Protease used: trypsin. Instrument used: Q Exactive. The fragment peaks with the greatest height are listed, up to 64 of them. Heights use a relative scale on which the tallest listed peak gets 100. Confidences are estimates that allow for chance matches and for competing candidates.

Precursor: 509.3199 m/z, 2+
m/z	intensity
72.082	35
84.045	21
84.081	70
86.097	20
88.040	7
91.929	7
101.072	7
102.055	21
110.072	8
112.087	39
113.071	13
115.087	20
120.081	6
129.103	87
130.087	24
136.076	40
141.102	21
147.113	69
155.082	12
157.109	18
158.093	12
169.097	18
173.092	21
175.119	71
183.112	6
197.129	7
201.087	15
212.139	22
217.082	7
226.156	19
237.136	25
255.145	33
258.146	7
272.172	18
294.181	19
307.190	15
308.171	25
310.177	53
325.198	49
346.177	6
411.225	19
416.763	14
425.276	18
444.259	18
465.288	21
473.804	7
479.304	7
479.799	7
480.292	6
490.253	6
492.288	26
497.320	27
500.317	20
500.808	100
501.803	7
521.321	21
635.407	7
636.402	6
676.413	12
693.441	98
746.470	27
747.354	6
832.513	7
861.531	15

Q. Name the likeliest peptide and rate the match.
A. APRPVPKPR - 99%

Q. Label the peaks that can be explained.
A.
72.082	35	immonium V
84.045	21	?
84.081	70	immonium K-NH3
86.097	20	?
88.040	7	?
91.929	7	?
101.072	7	?
102.055	21	?
110.072	8	?
112.087	39	immonium R-NH3
113.071	13	?
115.087	20	?
120.081	6	?
129.103	87	?
130.087	24	?
136.076	40	?
141.102	21	a2
147.113	69	?
155.082	12	?
157.109	18	y1-H2O
158.093	12	y1-NH3
169.097	18	b2
173.092	21	?
175.119	71	y1
183.112	6	?
197.129	7	internal PV
201.087	15	?
212.139	22	?
217.082	7	?
226.156	19	internal PK
237.136	25	?
255.145	33	y2-NH3
258.146	7	?
272.172	18	y2
294.181	19	internal PVP
307.190	15	b3-H2O
308.171	25	b3-NH3
310.177	53	?
325.198	49	b3
346.177	6	?
411.225	19	?
416.763	14	y7-NH3++
425.276	18	y7++
444.259	18	?
465.288	21	y8-NH3++
473.804	7	y8++
479.304	7	?
479.799	7	?
480.292	6	y4-NH3
490.253	6	?
492.288	26	?
497.320	27	y4
500.317	20	precursor-H2O++
500.808	100	precursor-NH3++
501.803	7	?
521.321	21	b5
635.407	7	?
636.402	6	?
676.413	12	y6-NH3
693.441	98	y6
746.470	27	b7
747.354	6	?
832.513	7	y7-NH3
861.531	15	?